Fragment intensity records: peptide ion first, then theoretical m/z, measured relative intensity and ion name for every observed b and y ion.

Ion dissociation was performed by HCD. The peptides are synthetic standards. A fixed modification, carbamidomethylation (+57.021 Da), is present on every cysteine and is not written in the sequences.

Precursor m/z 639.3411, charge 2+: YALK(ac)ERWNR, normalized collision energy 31
- 175.119|100 "y1"
- 235.108|68 "b2"
- 316.175|29 "y4 2+"
- 348.192|7 "b3"
- 475.241|26 "y3"
- 522.291|14 "y7 2+"
- 631.342|55 "y4"
- 803.441|9 "b6"
- 1103.563|51 "b8"

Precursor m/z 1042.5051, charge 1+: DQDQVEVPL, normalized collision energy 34
- 229.155|25 "y2"
- 244.093|100 "b2"
- 328.223|6 "y3"
- 359.120|46 "b3"
- 487.178|54 "b4"
- 586.247|55 "b5"
- 715.289|28 "b6"
- 814.358|9 "b7"

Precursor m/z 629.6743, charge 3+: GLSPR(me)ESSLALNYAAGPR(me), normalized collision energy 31
- 171.113|7 "b2"
- 189.135|7 "y1"
- 258.145|4 "b3"
- 286.187|6 "y2"
- 324.677|1 "y6 2+"
- 343.209|40 "y3"
- 414.246|83 "y4"
- 414.714|3 "b8 2+"
- 471.256|6 "b9 2+"
- 485.283|100 "y5"
- 506.775|15 "b10 2+"
- 563.317|4 "b11 2+"
- 620.338|5 "b12 2+"
- 648.346|66 "y6"
- 701.870|10 "b13 2+"
- 741.389|4 "b7"
- 762.389|74 "y7"
- 815.439|7 "y15 2+"
- 828.421|20 "b8"
- 858.955|12 "y16 2+"
- 875.473|21 "y8"
- 941.505|27 "b9"
- 946.510|10 "y9"
- 1012.542|78 "b10"
- 1125.626|18 "b11"
- 1239.669|13 "b12"

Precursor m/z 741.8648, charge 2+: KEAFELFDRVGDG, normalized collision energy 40
- 191.066|4 "y2"
- 258.145|26 "b2"
- 329.182|21 "b3"
- 347.156|4 "y4"
- 476.250|6 "b4"
- 503.257|100 "y5"
- 605.293|4 "b5"
- 618.284|23 "y6"
- 765.353|51 "y7"
- 878.437|77 "y8"
- 1007.479|53 "y9"
- 1154.548|45 "y10"
- 1225.585|66 "y11"
- 1354.627|32 "y12"

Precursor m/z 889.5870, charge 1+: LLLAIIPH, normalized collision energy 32
- 156.077|20 "y1"
- 227.175|16 "b2"
- 253.130|78 "y2"
- 340.259|24 "b3"
- 366.214|11 "y3"
- 411.297|100 "b4"
- 524.381|53 "b5"
- 637.465|6 "b6"